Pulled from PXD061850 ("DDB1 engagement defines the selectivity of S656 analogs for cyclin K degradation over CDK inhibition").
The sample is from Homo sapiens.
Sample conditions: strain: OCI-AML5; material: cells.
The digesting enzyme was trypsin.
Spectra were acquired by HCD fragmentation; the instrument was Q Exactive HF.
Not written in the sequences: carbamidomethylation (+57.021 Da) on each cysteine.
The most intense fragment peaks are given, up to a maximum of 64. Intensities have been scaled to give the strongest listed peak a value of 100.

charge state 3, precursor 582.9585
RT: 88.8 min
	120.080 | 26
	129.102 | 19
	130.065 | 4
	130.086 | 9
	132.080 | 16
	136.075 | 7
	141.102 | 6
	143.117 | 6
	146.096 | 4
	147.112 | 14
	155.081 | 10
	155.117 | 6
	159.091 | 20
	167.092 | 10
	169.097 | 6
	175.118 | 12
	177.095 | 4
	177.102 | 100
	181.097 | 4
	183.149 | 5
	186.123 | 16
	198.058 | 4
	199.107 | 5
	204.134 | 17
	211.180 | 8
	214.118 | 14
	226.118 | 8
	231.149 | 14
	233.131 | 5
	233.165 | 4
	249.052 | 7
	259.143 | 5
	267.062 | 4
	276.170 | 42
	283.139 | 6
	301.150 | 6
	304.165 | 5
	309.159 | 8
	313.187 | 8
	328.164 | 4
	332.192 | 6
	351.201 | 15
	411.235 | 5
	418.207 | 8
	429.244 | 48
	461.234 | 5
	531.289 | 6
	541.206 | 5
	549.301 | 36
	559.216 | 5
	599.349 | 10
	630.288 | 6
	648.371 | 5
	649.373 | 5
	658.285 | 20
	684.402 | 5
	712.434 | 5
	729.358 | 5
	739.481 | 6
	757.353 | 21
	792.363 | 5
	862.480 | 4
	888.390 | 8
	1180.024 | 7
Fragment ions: 429.244 = y5 | 757.353 = b6 | 658.285 = b5 | 129.102 = y1-H2O | 204.134 = y2 | 186.123 = y2-H2O | 147.112 = y1 | 599.349 = y7 | 130.086 = y1-NH3 | 226.118 = int PGA | 888.390 = b7 | 155.117 = b1 | 283.139 = int PGAG | 630.288 = a5 | 332.192 = y4 | 559.216 = b4 | 541.206 = b4-H2O | 792.363 = b15-NH3++ | 729.358 = a6 | 712.434 = y8
Likeliest peptide: (+26)-KDCEVVMM(ox)IGLPGAGK, probability 75% / (+26)-KDCEVVM(ox)MIGLPGAGK, probability 5%